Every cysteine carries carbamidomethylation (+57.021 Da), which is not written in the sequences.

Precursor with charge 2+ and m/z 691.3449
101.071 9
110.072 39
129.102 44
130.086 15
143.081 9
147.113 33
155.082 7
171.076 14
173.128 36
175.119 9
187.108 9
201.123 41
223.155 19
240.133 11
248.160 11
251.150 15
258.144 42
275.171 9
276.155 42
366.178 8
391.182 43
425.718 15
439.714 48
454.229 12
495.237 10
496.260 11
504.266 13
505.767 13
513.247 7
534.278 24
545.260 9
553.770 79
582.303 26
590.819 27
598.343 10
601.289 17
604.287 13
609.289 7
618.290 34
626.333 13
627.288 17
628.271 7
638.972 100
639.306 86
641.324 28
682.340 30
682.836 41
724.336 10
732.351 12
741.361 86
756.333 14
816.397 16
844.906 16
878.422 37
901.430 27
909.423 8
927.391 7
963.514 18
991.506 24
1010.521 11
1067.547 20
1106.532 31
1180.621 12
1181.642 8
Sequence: RNNQIDHIDEK, 99%
PTMs: none; Formula: C56H92N20O21; Calculated mass: 1380.6746 Da; Error: +0.5 ppm; Matched intensity: 57%; Bonds covered: 7 of 10; Taxon: Homo sapiens; Observed mass: 1380.675 Da; Termini: one end was not made by the enzyme
Fragment assignments: 147.113 is y1, 276.155 is y2, 391.182 is y3, 504.266 is y4, 641.324 is y5, 513.247 is b4, 626.333 is b5, 741.361 is b6, 878.422 is b7, 439.714 is b7++, 991.506 is b8, 496.260 is b8++, 1106.532 is b9, 553.770 is b9++, 618.290 is b10++, 129.102 is y1-H2O, 130.086 is y1-NH3, 258.144 is y2-H2O, 604.287 is y10-H2O++, 495.237 is b4-H2O, 724.336 is b6-NH3, 545.260 is b9-NH3++, 609.289 is b10-H2O++, 598.343 is a5, 963.514 is a8, 682.340 is p-H2O++, 682.836 is p-NH3++, 223.155 is internal HI-CO, 251.150 is internal HI, 366.178 is internal IDH, 101.071 is immonium Q, 110.072 is immonium H

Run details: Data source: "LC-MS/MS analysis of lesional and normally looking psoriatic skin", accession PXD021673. Material from Homo sapiens was analysed. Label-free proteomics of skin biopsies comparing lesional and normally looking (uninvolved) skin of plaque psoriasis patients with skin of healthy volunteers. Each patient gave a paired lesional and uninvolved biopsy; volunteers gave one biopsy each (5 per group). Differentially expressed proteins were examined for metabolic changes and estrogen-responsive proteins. Conditions of this sample: material: healthy skin; clinical group: healthy volunteer. Digest: trypsin. The fragmentation method was HCD, and the measurements were made on Q Exactive.